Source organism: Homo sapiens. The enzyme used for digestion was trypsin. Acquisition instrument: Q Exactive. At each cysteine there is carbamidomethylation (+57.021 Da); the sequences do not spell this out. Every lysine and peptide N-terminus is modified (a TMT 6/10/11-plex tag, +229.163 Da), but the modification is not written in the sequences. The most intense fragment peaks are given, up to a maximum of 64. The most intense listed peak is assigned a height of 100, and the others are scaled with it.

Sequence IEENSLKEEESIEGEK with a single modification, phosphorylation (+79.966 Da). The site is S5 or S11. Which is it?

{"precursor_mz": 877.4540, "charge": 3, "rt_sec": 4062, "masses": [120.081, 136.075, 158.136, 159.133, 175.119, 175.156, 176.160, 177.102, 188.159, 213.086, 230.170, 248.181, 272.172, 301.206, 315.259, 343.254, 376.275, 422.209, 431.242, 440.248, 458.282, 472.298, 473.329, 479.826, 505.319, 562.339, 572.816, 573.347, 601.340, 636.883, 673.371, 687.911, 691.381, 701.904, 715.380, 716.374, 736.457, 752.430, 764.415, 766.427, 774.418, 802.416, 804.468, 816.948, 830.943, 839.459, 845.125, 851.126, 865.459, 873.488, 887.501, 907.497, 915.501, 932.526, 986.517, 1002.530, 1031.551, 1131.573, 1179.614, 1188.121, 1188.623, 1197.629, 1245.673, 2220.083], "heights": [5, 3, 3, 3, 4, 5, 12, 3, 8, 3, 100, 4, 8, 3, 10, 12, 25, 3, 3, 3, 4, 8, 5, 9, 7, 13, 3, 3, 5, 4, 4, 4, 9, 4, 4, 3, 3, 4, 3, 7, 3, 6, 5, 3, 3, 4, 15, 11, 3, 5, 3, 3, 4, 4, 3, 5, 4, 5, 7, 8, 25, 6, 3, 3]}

The modified residue is S11: IEENSLKEEES(+79.97)IEGEK. The signal assigned to b7^2+ at 636.883, b5 at 802.416 and b6 at 915.501 is compatible with S11 and not with S5.

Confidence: 99%
Identified fragments: 230.170 whole tag, 315.259 a1, 343.254 b1, 376.275 y1, 472.298 b2, 505.319 y2, 562.339 y3, 573.347 a3, 601.340 b3, 636.883 b7^2+, 673.371 y4-H2O, 691.381 y4, 715.380 b4, 774.418 a5, 802.416 b5, 804.468 y5, 873.488 y6-H3PO4, 887.501 a6, 915.501 b6, 1002.530 y7-H3PO4, 1131.573 y8-H3PO4